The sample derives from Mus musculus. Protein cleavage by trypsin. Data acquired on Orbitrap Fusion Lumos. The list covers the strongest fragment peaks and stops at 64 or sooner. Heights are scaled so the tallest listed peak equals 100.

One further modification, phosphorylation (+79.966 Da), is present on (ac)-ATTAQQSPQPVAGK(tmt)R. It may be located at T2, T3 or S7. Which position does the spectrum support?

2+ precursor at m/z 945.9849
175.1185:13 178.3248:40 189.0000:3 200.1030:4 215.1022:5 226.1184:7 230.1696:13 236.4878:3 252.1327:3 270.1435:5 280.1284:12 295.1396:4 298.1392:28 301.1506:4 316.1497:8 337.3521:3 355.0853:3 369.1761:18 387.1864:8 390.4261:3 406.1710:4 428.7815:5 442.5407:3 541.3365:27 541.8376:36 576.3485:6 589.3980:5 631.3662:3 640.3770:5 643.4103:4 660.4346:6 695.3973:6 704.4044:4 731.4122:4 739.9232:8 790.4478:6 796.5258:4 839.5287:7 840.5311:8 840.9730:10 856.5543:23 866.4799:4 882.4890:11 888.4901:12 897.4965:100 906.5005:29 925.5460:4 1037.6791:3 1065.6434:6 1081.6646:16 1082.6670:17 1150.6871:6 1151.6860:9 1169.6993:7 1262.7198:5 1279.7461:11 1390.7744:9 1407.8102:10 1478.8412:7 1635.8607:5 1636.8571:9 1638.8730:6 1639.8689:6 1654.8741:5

Checked against b(3) at 316.1497 and b(4) at 387.1864: S7 fits, no fit for T3. The ions b(2) at 215.1022, b(3) at 316.1497 and b(4) at 387.1864 fit S7 and not T2. The residue carrying it is S7: (ac)-ATTAQQS(ph)PQPVAGK(tmt)R.

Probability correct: 99%
Marked peaks:
175.1185 → y(1)
589.3980 → y(3)
660.4346 → y(4)
856.5543 → y(6)
1081.6646 → y(8)
541.3365 → y(8)²⁺
215.1022 → b(2)
316.1497 → b(3)
387.1864 → b(4)
643.4103 → y(4)-NH3
839.5287 → y(6)-NH3
1150.6871 → y(9)-H3PO4
298.1392 → b(3)-H2O
369.1761 → b(4)-H2O
301.1506 → internal-TAQ
230.1696 → intact tag
1082.6670 → y(8) iso1